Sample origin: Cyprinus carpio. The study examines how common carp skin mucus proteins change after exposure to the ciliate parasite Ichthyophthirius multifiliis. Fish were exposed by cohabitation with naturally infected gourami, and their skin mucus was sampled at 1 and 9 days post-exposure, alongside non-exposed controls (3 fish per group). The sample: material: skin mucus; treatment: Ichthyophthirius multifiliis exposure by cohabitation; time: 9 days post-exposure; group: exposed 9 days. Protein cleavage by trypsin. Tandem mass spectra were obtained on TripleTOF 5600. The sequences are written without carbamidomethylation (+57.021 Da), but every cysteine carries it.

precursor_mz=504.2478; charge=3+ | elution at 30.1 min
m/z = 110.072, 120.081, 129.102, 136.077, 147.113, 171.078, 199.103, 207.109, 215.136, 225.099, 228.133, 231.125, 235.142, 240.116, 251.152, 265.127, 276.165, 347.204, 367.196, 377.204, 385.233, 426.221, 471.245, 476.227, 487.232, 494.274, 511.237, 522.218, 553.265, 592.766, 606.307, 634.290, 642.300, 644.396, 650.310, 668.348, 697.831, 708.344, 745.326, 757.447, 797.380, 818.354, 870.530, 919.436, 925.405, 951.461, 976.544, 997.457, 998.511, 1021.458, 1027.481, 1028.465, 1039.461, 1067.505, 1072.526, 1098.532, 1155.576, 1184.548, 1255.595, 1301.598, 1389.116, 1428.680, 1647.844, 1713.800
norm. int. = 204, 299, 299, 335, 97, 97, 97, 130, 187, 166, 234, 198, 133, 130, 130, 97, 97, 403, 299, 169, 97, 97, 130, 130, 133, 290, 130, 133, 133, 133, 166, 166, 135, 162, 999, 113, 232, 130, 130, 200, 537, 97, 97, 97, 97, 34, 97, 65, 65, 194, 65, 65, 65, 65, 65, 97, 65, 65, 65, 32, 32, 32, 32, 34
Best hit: VQVYSHFPGEYGK
Probability correct: 99%
Runners-up: none found
Mods: none
Elemental formula: C71H99N17O20
Calculated monoisotopic mass: 1509.7252 Da
Error: -2.4 ppm
Precursor neutral mass: 1509.722 Da
Order not shown by the fragments: V1-Q2, S5-H6, G9-E10, Y11-G12
Identified fragments:
110.07 → imm. H
120.08 → imm. F
129.10 → y1-H2O
136.08 → imm. Y
147.11 → y1
228.13 → b2
367.20 → y3
511.24 → y9^2+
553.27 → y5
592.77 → y10^2+
642.30 → y11^2+
650.31 → y6
697.83 → y12-NH3^2+
797.38 → y7
1021.46 → y9
1184.55 → y10